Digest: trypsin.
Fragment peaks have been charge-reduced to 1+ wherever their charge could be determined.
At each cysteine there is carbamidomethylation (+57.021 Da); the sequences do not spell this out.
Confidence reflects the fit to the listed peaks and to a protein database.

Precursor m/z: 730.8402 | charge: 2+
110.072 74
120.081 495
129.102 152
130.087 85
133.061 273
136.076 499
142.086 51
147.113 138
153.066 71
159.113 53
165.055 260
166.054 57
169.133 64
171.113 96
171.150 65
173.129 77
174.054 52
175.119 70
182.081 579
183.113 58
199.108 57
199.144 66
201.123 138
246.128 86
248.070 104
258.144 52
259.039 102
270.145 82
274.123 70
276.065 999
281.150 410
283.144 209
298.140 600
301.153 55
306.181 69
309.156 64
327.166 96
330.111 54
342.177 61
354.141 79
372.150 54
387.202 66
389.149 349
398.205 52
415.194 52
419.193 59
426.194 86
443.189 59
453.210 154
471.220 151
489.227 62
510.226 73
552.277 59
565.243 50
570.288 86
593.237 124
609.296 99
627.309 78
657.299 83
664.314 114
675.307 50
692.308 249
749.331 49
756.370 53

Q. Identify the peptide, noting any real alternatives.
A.
#1 DCIFGVGSGSTVVY, near certain

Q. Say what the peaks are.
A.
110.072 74 ?
120.081 495 immonium F
129.102 152 ?
130.087 85 ?
133.061 273 ?
136.076 499 immonium Y
142.086 51 ?
147.113 138 ?
153.066 71 ?
159.113 53 ?
165.055 260 ?
166.054 57 ?
169.133 64 ?
171.113 96 ?
171.150 65 internal-VV-CO
173.129 77 internal-TV-CO
174.054 52 ?
175.119 70 ?
182.081 579 y1+
183.113 58 internal-TV-H2O
199.108 57 ?
199.144 66 internal-VV
201.123 138 internal-TV
246.128 86 internal-CI-CO
248.070 104 a2+
258.144 52 ?
259.039 102 ?
270.145 82 ?
274.123 70 internal-CI
276.065 999 b2+
281.150 410 y2+
283.144 209 ?
298.140 600 ?
301.153 55 internal-GVGS
306.181 69 ?
309.156 64 ?
327.166 96 ?
330.111 54 ?
342.177 61 ?
354.141 79 ?
372.150 54 ?
387.202 66 ?
389.149 349 b3+
398.205 52 ?
415.194 52 ?
419.193 59 ?
426.194 86 ?
443.189 59 ?
453.210 154 ?
471.220 151 ?
489.227 62 ?
510.226 73 ?
552.277 59 ?
565.243 50 a5+
570.288 86 ?
593.237 124 b5+
609.296 99 ?
627.309 78 ?
657.299 83 ?
664.314 114 a6+
675.307 50 ?
692.308 249 b6+
749.331 49 b7+
756.370 53 ?

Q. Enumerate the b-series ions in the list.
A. b2, b3, b5, b6 and b7.

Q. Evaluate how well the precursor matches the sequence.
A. Calculated m/z 730.8399 implies an error of +0.4 ppm.

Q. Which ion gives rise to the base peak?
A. Peak m/z 276.065 -> b2+: the first 2 residues (DC), charge 1+.

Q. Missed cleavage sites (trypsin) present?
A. None were missed.